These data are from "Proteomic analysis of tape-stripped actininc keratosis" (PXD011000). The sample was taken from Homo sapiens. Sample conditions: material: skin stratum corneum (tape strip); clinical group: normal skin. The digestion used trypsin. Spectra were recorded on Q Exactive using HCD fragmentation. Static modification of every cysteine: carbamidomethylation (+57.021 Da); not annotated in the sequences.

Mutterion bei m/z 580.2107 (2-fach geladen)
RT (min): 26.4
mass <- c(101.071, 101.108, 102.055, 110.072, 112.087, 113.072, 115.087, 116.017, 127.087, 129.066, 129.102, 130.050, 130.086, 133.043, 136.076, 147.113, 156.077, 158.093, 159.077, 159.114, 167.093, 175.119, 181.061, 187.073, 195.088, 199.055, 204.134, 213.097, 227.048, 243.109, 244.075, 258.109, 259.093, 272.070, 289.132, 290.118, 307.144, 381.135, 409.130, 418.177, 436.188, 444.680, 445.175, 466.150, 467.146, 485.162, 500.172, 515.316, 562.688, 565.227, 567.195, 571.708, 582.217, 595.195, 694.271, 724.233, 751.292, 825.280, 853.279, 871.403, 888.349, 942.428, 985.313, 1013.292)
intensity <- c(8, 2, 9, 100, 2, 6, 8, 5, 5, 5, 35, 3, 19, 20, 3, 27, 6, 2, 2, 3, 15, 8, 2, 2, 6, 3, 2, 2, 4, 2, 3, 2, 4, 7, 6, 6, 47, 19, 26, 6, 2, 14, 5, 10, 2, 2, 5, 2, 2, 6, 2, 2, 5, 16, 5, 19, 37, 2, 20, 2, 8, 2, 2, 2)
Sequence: CQ[-17.0265]HGEEECK - 90%
Calculated mass: 1158.4070 Da
Share of listed intensity explained: 81%
Bonds covered: 7 of 8
Protein's organism: Homo sapiens
Residues the ladder does not order: C1-Q2
Fragment annotation: 147.113 (y1), 307.144 (y2), 436.188 (y3), 565.227 (y4), 694.271 (y5), 751.292 (y6), 888.349 (y7), 444.680 (y7++), 272.070 (b2), 409.130 (b3), 466.150 (b4), 595.195 (b5), 724.233 (b6), 853.279 (b7), 129.102 (y1-H2O), 130.086 (y1-NH3), 289.132 (y2-H2O), 290.118 (y2-NH3), 418.177 (y3-H2O), 133.043 (a1), 244.075 (a2), 381.135 (a3), 567.195 (a5), 825.280 (a7), 159.077 (internal GE-CO), 167.093 (internal HG-CO), 187.073 (internal GE), 195.088 (internal HG), 259.093 (internal EE), 101.108 (Imm-K), 102.055 (Imm-E), 110.072 (Imm-H)